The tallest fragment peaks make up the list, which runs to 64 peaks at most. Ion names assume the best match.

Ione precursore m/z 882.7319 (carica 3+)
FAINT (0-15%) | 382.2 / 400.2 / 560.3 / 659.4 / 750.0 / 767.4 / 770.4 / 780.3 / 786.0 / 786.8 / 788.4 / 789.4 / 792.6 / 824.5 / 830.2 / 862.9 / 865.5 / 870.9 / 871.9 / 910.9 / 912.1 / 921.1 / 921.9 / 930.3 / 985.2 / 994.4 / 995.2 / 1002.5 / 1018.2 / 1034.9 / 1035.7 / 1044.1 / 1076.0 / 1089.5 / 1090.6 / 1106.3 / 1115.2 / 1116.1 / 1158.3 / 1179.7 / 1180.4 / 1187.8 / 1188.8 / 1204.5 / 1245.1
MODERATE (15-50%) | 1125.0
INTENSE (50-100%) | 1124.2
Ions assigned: y5 = 560.3; y6 +V = 659.4; y7 +E = 788.4; y10 +SDV = 1089.5; y18++ = 1018.2; y20++ +PD = 1124.2; y20+++ = 750.0; y22+++ +LQ = 830.2; b4 = 400.2; b19++ = 1044.1; y21-NH3++ = 1179.7; y10 isotope = 1090.6
ID: GTLQPDNTHSDEFDSDVEVGDLQK - 90%
PTMs: none; Elemental formula: C110H168N30O46; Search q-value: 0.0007; Species: Sus scrofa; Residues the ladder does not order: G1-T2, L3-Q4, P5-D6, N7-D14, S15-V17, G20-K24

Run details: The enzyme used for digestion was trypsin. The instrument in this experiment was LTQ Orbitrap Velos; ions were fragmented by CID. Expect fragment mass errors of up to 0.5 m/z.